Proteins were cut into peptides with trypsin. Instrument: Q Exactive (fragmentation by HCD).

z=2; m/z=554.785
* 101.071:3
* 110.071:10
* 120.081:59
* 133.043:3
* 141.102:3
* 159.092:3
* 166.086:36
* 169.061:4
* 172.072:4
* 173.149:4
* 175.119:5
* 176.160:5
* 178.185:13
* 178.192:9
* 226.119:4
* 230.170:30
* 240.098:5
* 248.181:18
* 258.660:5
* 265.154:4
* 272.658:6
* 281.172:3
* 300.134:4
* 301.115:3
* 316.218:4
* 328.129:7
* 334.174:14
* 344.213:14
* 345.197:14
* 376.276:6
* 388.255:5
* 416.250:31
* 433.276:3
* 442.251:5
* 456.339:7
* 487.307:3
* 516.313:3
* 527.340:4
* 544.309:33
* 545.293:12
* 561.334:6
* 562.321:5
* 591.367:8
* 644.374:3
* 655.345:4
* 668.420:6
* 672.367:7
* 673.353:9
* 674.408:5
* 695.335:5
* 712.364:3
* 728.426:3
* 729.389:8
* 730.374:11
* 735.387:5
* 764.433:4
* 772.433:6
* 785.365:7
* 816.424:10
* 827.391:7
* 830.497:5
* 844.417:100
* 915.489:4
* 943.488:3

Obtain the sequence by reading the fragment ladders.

The precursor sits at m/z 554.785 with charge 2+, so the neutral mass is 1107.555 Da.

b series read N-terminus first; origin at a proton (1.007):
b1 416.250: +415.243 = W with the terminal +229.16
b2 544.309: +128.059 = Q
b3 673.353: +129.044 = E
b4 730.374: +57.021 = G
b5 844.417: +114.043 = N
b6 943.488: +99.071 = V
Going from the last b ion to the whole peptide (MH+ minus water): 147.06 = F

The sequence assigned to this spectrum is (tmt)-WQEGNVF, and its computed mass is 1107.555 Da.

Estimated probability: 0.98
Annotated peaks:
* 166.086 = y1 +F
* 265.154 = y2 +V
* 416.250 = b1 +(tmt)-W
* 544.309 = b2 +Q
* 673.353 = b3 +E
* 730.374 = b4 +G
* 844.417 = b5 +N
* 943.488 = b6 +V
* 655.345 = b3-H2O
* 712.364 = b4-H2O
* 827.391 = b5-NH3
* 388.255 = a1
* 516.313 = a2
* 816.424 = a5
* 915.489 = a6
* 172.072 = int(GN)
* 301.115 = int(EGN)
* 101.071 = imm(Q)
* 120.081 = imm(F)
* 159.092 = imm(W)
* 230.170 = intact tag